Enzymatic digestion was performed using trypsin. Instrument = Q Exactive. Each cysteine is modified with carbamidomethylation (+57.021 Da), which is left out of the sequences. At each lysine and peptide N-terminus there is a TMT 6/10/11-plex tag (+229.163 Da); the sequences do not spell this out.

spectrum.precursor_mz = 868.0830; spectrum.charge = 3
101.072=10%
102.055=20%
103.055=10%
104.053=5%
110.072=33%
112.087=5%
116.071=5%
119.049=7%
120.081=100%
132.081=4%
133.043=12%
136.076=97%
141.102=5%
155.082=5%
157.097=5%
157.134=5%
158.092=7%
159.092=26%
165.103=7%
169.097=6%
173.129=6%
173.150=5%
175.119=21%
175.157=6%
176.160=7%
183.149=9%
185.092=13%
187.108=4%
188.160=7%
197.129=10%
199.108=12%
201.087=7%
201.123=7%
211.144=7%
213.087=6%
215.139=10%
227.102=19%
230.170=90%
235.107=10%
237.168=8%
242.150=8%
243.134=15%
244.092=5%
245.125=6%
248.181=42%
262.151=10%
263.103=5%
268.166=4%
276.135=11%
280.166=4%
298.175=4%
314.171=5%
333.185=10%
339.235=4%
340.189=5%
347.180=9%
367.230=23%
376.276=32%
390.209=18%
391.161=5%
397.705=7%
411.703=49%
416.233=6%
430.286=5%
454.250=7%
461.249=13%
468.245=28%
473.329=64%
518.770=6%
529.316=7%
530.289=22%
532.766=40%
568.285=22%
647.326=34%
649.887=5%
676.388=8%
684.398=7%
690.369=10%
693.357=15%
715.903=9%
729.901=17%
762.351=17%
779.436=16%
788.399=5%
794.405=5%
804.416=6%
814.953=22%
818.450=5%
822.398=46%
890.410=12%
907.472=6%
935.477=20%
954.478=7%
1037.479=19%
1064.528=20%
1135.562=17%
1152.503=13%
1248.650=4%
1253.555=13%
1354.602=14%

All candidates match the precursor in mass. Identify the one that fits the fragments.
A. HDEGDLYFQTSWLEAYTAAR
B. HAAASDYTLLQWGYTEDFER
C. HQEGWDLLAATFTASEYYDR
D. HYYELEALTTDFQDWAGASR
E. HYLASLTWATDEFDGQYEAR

D, that is, HYYELEALTTDFQDWAGASR. Matches among the b and y ions: 2 for A, 3 for B, 2 for C, 25 for D and 3 for E.

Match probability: 99%
Assigned peaks:
  101.07 imm. Q
  102.06 imm. E
  110.07 imm. H
  112.09 imm. R-NH3
  120.08 imm. F
  136.08 imm. Y
  158.09 y1-NH3
  159.09 imm. W
  175.12 y1
  197.13 int. LT-H2O
  201.09 int. EA
  215.14 int. LT
  230.17 intact tag
  235.11 int. DF-CO
  243.13 int. EL
  244.09 int. QD
  245.13 y2-NH3
  262.15 y2
  263.10 int. DF
  276.14 int. FQ
  314.17 int. LEA
  333.19 y3
  339.24 a1
  347.18 b3++
  367.23 b1
  390.21 y4
  391.16 int. DFQ
  411.70 b4++
  461.25 y5
  468.25 b5++
  530.29 b2
  532.77 b6++
  568.29 b7++
  647.33 y6
  693.36 b3
  762.35 y7
  794.41 a4
  822.40 b4
  890.41 y8
  935.48 b5
  1037.48 y9
  1064.53 b6
  1135.56 b7
  1152.50 y10
  1248.65 b8
  1253.56 y11
  1354.60 y12